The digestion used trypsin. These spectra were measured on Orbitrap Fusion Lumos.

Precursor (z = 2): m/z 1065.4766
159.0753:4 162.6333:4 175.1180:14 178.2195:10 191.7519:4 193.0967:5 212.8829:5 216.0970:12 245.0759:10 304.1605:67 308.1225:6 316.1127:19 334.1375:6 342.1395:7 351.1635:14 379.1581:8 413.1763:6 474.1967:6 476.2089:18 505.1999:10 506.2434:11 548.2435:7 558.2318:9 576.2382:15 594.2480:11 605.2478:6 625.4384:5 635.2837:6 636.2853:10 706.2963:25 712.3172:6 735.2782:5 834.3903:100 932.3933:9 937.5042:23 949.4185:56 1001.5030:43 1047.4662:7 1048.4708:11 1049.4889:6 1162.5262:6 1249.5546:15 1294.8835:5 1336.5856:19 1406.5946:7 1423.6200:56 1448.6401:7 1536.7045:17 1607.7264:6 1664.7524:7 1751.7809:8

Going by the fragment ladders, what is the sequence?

A precursor at m/z 1065.4766 with charge 2+ means a neutral mass of 2128.939 Da.

y series, read from the C-terminus, starting from water plus a proton (19.018):
y1 175.1180: +156.1002 = R
y2 304.1605: +129.0425 = E
y4 476.2089: +172.0484 = a gap consistent with D + G
y5 605.2478: +129.0389 = E
y6 706.2963: +101.0485 = T
y7 834.3903: +128.0940 = K
y8 949.4185: +115.0282 = maybe D
y9 1048.4708: +99.0523 = V
y10 1162.5262: +114.0554 = N
y11 1249.5546: +87.0284 = S
y12 1336.5856: +87.0310 = S
y13 1423.6200: +87.0344 = S
y14 1536.7045: +113.0845 = L/I
y15 1607.7264: +71.0219 = A
y16 1664.7524: +57.0260 = G
y17 1751.7809: +87.0285 = S
From: last y ion; to: whole peptide (MH+); difference: 378.17 = a gap of unknown composition

In the b series, reading runs from the N-terminus and begins at a proton (1.007):
b2 159.0753: +158.0680 = a gap consistent with A + S, or G + T
b3 216.0970: +57.0217 = G
b4 379.1581: +163.0611 = Y
b(n) 594.2480: +215.0899 = a gap consistent with N + T, or Q + S

Combined: [gap 158.0680]GYSGALSSSNV[gap 115.0282]KTE[gap 172.0484]ER. These steps give only the mass of each gap. Mass does not tell L from I, so L stands for either.

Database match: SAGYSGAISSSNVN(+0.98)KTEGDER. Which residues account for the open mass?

158.0680 Da is SA, whose residues add up to 158.069.
115.0282 Da is N(+0.98), whose residues add up to 115.027.
172.0484 Da is GD, whose residues add up to 172.048.
Total: 2128.951 Da calculated, 2128.939 Da from the precursor.

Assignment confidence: 99%
Identified fragments: 159.0753: b2, 175.1180: y1, 216.0970: b3, 245.0759: internal DE, 304.1605: y2, 308.1225: internal GYS, 351.1635: a4, 379.1581: b4, 476.2089: y4, 505.1999: b6-H2O, 576.2382: b7-H2O, 594.2480: b7, 605.2478: y5, 706.2963: y6, 712.3172: y13^2, 834.3903: y7, 932.3933: y8-NH3, 949.4185: y8, 1048.4708: y9, 1162.5262: y10, 1249.5546: y11, 1336.5856: y12, 1406.5946: y13-NH3, 1423.6200: y13, 1536.7045: y14, 1607.7264: y15, 1664.7524: y16, 1751.7809: y17